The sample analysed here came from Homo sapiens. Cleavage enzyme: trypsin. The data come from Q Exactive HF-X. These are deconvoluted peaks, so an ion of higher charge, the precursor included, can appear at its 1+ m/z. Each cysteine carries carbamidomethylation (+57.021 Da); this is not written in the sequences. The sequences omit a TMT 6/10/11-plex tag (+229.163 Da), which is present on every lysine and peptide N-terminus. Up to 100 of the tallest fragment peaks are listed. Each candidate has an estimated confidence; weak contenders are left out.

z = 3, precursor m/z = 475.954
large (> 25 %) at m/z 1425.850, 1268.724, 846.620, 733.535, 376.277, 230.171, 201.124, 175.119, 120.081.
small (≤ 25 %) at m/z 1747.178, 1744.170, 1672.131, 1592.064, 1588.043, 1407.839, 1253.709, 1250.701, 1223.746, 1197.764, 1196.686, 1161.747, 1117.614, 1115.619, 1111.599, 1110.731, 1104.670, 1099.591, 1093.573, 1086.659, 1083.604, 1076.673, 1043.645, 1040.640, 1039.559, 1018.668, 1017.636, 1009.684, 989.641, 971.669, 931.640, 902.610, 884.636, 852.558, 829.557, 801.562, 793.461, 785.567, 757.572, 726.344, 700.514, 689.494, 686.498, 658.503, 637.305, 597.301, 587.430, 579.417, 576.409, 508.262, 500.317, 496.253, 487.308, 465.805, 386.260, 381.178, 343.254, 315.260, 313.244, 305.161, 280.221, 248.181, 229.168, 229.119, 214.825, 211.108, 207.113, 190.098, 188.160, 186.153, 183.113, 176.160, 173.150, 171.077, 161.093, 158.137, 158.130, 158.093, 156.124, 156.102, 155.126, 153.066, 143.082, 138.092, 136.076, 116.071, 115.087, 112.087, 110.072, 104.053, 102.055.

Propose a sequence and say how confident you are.
LKETSSFR
Confidence: 0.99

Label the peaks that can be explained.
175.119 (y1), 496.253 (y4), 597.301 (y5), 726.344 (y6), 1083.604 (y7), 343.254 (b1), 700.514 (b2), 829.557 (b3), 465.805 (b4++), 1017.636 (b5), 1104.670 (b6), 158.093 (y1-NH3), 305.161 (y2-NH3), 500.317 (b5-H2O++), 1086.659 (b6-H2O), 315.260 (a1), 801.562 (a3), 989.641 (a5), 1076.673 (a6), 1425.850 (precursor), 102.055 (imm E), 112.087 (imm R-NH3), 120.081 (imm F), 230.171 (cleaved tag)

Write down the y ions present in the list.
y1, y4, y5, y6 and y7.